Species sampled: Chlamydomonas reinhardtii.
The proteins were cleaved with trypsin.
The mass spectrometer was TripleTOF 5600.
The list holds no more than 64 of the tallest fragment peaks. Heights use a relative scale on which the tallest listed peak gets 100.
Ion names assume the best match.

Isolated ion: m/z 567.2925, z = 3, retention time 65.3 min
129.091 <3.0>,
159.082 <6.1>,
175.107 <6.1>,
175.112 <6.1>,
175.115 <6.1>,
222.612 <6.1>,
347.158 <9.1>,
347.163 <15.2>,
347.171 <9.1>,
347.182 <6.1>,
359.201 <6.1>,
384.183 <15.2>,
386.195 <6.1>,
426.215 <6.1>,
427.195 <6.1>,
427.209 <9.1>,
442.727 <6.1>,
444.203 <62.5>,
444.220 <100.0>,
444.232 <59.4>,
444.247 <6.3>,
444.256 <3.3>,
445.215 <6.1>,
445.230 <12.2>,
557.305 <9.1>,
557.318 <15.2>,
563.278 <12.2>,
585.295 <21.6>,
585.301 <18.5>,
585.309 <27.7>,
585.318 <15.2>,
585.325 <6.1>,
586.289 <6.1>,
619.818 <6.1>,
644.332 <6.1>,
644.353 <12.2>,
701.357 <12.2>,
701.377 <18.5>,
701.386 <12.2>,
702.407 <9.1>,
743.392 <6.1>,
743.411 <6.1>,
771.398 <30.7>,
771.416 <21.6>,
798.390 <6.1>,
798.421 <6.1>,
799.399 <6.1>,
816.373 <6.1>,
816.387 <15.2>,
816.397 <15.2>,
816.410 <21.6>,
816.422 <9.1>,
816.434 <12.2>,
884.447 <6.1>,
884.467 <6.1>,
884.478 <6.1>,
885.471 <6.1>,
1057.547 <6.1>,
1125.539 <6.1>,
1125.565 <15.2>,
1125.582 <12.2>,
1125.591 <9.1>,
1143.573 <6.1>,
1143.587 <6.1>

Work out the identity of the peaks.
ion	m/z
y1 +R	175.115
y3 +GD	347.171
y4 +P	444.220
y4(2+)	222.612
y5 +L	557.305
y6 +S	644.332
y7 +G	701.357
y8 +D	816.387
b3 +TTR	359.201
b5 +PE	585.301
b6(2+) +W	386.195
b7 +L	884.467
b7(2+)	442.727
y4-H2O	426.215
y4-NH3	427.195
y8-H2O	798.390
b10-H2O	1125.539
b10-H2O(2+)	563.278
b11-H2O(2+)	619.818
a2	175.107
y8-H2O iso1	799.399
b7 iso1	885.471

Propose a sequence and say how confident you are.
TTRPEWLDGSLPGDR 0.99

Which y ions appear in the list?
y1, y3, y4, y5, y6, y7 and y8.

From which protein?
Chlorophyll a-b binding protein CP29 (Lhcb4, Q93WD2), residues 57 to 71.

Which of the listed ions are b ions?
b3, b5, b6 and b7.

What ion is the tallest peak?
That peak, m/z 444.220, is y4: the last 4 residues (PGDR), charge 1+.